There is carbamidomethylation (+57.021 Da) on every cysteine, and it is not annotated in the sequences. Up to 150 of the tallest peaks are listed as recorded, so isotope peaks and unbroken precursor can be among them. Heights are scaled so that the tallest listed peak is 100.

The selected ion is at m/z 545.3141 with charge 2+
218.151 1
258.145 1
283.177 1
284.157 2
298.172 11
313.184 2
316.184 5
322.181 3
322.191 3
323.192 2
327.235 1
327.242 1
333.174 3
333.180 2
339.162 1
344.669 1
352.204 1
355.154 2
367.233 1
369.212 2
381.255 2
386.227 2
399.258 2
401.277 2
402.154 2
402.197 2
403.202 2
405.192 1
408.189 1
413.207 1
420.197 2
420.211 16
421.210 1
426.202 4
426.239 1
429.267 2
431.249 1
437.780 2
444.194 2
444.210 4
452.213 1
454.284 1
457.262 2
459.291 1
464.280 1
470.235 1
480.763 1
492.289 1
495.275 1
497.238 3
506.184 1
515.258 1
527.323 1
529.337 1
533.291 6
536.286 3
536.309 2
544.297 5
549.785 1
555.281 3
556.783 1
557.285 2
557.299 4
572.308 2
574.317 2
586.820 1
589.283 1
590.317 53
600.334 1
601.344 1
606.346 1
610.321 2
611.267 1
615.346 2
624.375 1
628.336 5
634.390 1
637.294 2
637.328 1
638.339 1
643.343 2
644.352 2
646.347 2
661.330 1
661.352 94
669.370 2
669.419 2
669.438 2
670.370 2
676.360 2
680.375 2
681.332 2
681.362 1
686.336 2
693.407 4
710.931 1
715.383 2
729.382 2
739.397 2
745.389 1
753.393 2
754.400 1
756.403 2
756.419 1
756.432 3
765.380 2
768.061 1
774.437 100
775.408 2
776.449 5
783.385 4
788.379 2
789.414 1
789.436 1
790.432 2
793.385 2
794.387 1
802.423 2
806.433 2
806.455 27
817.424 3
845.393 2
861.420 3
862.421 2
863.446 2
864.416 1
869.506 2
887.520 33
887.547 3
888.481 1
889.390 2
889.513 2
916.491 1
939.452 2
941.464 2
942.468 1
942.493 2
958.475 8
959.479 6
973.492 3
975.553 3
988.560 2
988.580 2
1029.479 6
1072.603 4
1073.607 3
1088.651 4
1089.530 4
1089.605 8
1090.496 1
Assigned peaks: 218.15: y2 +AK, 333.17: y3 +D, 420.21: y4 +S, 533.29: y5 +I, 590.32: y6 +G, 661.35: y7 +A, 774.44: y8 +L, 887.52: y9 +I, 988.56: y10 +T, 316.18: b3 +TTI, 429.27: b4 +L, 402.20: y4-H2O, 258.15: y5-H2O 2+, 572.31: y6-H2O, 643.34: y7-H2O, 756.42: y8-H2O, 869.51: y9-H2O, 298.17: b3-H2O, 401.28: a4, 536.31: precursor-H2O 2+, 1089.61: precursor, 399.26: int. TILA, 644.35: y7-H2O 13C
Best hit: TTILAGISDAK
Estimated probability: 0.99
Alternative assignments: n/a
Elemental formula: C47H84N12O17
Monoisotopic mass: 1088.6077 Da
Error: +5.4 ppm
Cleavages seen: 9 of 10
Taxon: Chryseobacterium nematophagum
Precursor neutral mass: 1088.614 Da
Order not fixed by the main ion series: A10-K11

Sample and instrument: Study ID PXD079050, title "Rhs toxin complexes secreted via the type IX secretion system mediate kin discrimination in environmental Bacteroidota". The sample derives from Chryseobacterium nematophagum. The sample: material: culture supernatant (secreted proteins); time: overnight culture; extract: TCA precipitation. Protein digestion was performed with trypsin. Spectra were acquired on timsTOF HT.